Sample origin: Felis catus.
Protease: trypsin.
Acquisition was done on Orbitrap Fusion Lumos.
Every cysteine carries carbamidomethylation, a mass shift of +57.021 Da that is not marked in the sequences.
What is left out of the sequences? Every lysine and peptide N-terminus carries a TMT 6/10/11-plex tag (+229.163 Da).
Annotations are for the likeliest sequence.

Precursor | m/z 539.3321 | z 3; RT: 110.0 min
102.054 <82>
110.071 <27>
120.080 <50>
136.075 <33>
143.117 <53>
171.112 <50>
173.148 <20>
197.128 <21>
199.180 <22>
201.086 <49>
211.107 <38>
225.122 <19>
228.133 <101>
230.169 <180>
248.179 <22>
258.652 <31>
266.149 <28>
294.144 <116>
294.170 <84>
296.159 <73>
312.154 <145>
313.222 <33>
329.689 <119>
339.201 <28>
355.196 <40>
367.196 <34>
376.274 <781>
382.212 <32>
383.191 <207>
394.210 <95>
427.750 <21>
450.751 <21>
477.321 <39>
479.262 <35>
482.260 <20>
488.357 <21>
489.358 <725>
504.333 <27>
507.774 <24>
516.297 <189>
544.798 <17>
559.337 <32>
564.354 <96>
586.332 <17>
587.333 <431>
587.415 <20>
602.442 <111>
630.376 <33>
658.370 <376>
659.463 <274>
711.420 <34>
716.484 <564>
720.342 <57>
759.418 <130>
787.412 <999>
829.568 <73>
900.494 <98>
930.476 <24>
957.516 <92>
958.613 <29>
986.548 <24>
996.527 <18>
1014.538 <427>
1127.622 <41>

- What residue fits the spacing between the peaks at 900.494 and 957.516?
  A gap of 57.022 fits glycine (G), residue mass 57.021.

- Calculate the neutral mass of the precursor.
  The calculation (m/z − 1.00728) × 3 returns 1614.974 Da.

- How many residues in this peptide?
  A total of 12 residues.

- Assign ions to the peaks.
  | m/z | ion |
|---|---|
| 376.274 | y1 |
| 489.358 | y2 |
| 602.442 | y3 |
| 659.463 | y4 |
| 716.484 | y5 |
| 829.568 | y6 |
| 958.613 | y7 |
| 516.297 | b3 |
| 587.333 | b4 |
| 658.370 | b5 |
| 787.412 | b6 |
| 900.494 | b7 |
| 957.516 | b8 |
| 1014.538 | b9 |
| 1127.622 | b10 |
| 996.527 | b9-18 |
| 559.337 | a4 |
| 630.376 | a5 |
| 759.418 | a6 |
| 986.548 | a9 |
| 143.117 | LG-28 internal |
| 171.112 | LG internal |
| 201.086 | AE internal |
| 228.133 | LGG internal |
| 102.054 | imm. E |
| 230.169 | intact tag |

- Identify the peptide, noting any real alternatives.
  TGQAAELGGLLK
Estimated confidence: 99%
Other contenders: none

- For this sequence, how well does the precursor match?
  Calculated m/z: 539.3310; error: +2.1 ppm.

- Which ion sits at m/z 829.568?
  m/z 829.568, ion y6, the last 6 residues (LGGLLK), charge 1+.